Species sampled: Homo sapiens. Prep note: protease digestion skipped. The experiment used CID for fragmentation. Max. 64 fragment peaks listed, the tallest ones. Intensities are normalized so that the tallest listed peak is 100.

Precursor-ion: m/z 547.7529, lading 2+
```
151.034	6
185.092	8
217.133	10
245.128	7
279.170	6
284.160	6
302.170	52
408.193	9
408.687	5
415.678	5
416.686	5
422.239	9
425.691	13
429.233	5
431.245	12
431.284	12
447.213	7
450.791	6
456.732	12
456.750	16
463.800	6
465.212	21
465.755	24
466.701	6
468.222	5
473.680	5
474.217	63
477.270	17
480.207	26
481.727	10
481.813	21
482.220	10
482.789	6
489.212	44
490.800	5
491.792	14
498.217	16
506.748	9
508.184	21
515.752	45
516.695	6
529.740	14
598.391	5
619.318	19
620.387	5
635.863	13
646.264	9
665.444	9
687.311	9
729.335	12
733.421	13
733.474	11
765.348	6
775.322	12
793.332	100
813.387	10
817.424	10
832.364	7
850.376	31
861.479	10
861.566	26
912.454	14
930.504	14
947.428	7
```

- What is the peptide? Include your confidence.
  FPYM[Oxidation]THPSV
Confidence: secure
Runners-up: n/a

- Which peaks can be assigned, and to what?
  y3 at 302.170; y6 at 687.311; y7 at 850.376; y7 2+ at 425.691; y8 at 947.428; y8 2+ at 474.217; b2 at 245.128; b3 at 408.193; b6 at 793.332; b8 2+ at 489.212; y3-H2O at 284.160; y7-H2O at 832.364; y7-H2O 2+ at 416.686; y8-H2O 2+ at 465.212; b6-CH4SO at 729.335; b6-H2O at 775.322; b8-H2O 2+ at 480.207; a2 at 217.133; precursor-CH4SO 2+ at 515.752; internal PS at 185.092; internal PYM[Oxidation]TH at 646.264
Probably co-isolated: AYQKQPTIF, 2+, precursor 548.30. Ions: y2 at 279.170; y4 at 477.270; b5 at 619.318; y6 at 733.421; b7 at 817.424; y7 at 861.479; b8 at 930.504